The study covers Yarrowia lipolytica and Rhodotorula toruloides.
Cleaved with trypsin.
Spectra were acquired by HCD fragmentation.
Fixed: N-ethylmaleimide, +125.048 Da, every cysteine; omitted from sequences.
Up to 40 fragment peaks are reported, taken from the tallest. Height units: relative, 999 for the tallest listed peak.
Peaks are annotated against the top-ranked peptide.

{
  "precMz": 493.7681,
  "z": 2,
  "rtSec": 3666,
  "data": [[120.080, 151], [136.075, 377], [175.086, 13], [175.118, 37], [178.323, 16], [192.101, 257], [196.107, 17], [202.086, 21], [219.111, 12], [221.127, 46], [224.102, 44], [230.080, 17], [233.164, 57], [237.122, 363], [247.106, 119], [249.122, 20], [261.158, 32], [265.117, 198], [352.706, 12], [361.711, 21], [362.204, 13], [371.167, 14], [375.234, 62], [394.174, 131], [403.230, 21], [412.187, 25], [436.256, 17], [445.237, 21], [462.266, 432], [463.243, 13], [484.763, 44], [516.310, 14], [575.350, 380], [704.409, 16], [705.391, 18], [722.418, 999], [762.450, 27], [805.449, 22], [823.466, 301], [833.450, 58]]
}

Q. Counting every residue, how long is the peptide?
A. 8 residues.

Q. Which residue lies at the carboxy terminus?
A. Arginine, symbol R.

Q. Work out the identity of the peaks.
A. {"175.118": "y(1) +R", "375.234": "y(3) +SL", "462.266": "y(4) +S", "575.350": "y(5) +L", "722.418": "y(6) +F", "361.711": "y(6)++", "823.466": "y(7) +T", "265.117": "b(2) +YT", "412.187": "b(3) +F", "445.237": "y(4)-NH3", "704.409": "y(6)-H2O", "705.391": "y(6)-NH3", "352.706": "y(6)-H2O++", "805.449": "y(7)-H2O", "403.230": "y(7)-H2O++", "247.106": "b(2)-H2O", "394.174": "b(3)-H2O", "237.122": "a(2)", "484.763": "p-H2O++", "221.127": "int TF-CO", "233.164": "int FL-CO", "249.122": "int TF", "261.158": "int FL", "362.204": "int TFL", "120.080": "Imm-F", "136.075": "Imm-Y"}

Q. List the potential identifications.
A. YTFLSSLR - 99%

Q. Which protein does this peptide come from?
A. Malic enzyme (RHTO0S_02e12662g, A0A061AI53, Rhodotorula toruloides), residues 136 to 143; it is shared, with other genes numbering 2.

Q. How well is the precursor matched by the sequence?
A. The theoretical m/z is 493.7689, which gives an error of -1.7 ppm.